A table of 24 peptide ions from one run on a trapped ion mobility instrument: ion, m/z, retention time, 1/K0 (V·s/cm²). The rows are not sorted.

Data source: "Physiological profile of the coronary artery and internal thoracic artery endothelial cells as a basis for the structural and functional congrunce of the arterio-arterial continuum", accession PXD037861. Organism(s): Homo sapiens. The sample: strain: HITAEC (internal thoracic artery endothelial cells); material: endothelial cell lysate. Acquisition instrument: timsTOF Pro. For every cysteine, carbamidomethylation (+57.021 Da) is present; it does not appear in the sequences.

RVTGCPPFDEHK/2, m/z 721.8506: 10.0 min, 1/K0 0.984
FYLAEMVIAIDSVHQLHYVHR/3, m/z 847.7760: 40.1 min, 1/K0 1.112
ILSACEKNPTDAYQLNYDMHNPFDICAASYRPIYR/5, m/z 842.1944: 33.1 min, 1/K0 1.052
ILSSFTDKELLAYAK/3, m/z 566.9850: 33.3 min, 1/K0 0.870
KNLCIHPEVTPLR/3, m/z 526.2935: 16.8 min, 1/K0 0.915
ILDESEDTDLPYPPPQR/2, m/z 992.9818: 24.4 min, 1/K0 1.170
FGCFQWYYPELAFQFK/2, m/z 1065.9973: 45.2 min, 1/K0 1.237
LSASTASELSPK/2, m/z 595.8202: 14.6 min, 1/K0 0.950
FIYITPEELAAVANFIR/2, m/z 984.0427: 47.1 min, 1/K0 1.189
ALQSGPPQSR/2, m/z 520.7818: 8.0 min, 1/K0 0.859
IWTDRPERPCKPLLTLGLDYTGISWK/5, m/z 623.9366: 34.7 min, 1/K0 0.932
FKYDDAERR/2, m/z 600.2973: 8.6 min, 1/K0 0.936
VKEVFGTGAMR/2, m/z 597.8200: 14.0 min, 1/K0 0.928
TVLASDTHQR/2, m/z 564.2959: 7.5 min, 1/K0 0.926
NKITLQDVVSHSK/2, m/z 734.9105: 16.8 min, 1/K0 1.030
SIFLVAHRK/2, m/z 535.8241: 12.8 min, 1/K0 0.910
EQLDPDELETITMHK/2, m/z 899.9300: 27.4 min, 1/K0 1.115
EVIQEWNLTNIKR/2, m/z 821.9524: 25.5 min, 1/K0 1.090
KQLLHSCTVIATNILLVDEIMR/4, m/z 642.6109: 38.6 min, 1/K0 0.975
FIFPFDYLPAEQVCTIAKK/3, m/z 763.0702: 41.3 min, 1/K0 1.031
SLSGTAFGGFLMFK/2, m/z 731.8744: 40.0 min, 1/K0 1.025
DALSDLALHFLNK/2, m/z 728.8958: 41.2 min, 1/K0 1.065
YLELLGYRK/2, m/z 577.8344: 22.9 min, 1/K0 0.962
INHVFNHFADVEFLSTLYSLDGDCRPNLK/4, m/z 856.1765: 39.0 min, 1/K0 1.075